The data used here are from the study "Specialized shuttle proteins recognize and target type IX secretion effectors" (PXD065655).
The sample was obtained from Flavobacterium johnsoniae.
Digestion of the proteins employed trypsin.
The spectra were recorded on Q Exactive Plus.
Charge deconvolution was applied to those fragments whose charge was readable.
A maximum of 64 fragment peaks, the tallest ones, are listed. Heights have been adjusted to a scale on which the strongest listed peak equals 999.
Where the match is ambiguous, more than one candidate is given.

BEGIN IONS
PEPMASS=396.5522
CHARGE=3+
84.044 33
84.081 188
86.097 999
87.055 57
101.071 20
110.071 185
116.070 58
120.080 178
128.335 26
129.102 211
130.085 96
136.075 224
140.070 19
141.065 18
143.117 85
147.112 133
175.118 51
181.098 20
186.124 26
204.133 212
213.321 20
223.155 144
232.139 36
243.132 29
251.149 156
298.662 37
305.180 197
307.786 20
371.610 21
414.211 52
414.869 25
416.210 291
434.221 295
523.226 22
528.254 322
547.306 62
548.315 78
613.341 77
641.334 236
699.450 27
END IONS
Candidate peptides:
1. HIYNLIETGK | confident, 99%
Mods: none | Formula: C54H86N14O16 | Calculated mass: 1186.6346 Da | Precursor mass error: +0.1 ppm | Intensity explained: 85% | Bond coverage: 8 of 9 | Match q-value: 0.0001 | Residues the ladder does not order: H1-I2
Ion assignments:
- E-H2O immonium, 84.044
- K-NH3 immonium, 84.081
- L/I immonium, 86.097
- N immonium, 87.055
- H immonium, 110.071
- y1-H2O, 129.102
- y1-NH3, 130.085
- Y immonium, 136.075
- y1, 147.112
- y2-H2O, 186.124
- y2, 204.133
- a2, 223.155
- int. IE, 243.132
- b2, 251.149
- y3, 305.180
- b3, 414.211
- y4-H2O, 416.210
- y4, 434.221
- b4, 528.254
- y5, 547.306
- a5, 613.341
- b5, 641.334